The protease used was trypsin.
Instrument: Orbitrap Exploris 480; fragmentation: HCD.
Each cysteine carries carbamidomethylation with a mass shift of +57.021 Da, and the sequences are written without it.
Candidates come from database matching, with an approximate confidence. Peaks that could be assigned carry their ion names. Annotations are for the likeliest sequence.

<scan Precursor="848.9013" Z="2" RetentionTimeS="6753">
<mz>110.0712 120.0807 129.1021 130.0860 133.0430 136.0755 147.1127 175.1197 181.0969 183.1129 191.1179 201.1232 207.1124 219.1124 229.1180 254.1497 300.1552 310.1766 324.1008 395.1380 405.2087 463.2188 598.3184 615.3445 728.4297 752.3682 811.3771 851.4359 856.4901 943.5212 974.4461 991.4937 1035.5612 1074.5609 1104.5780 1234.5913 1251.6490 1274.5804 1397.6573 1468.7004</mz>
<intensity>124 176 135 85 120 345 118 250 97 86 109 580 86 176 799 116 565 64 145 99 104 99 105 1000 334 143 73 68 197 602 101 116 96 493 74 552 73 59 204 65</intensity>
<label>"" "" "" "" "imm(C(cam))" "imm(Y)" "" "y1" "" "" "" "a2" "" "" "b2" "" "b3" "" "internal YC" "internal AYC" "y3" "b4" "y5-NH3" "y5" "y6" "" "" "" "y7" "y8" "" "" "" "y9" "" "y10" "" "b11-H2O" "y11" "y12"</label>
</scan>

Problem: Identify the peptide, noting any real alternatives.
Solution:
  DLAYCMSQLPLTER	99%

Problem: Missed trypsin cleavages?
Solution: Missed sites: 0.

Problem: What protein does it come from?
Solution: Condensin complex subunit 1 (Ncapd2, Q8K2Z4), residues 1215 to 1228.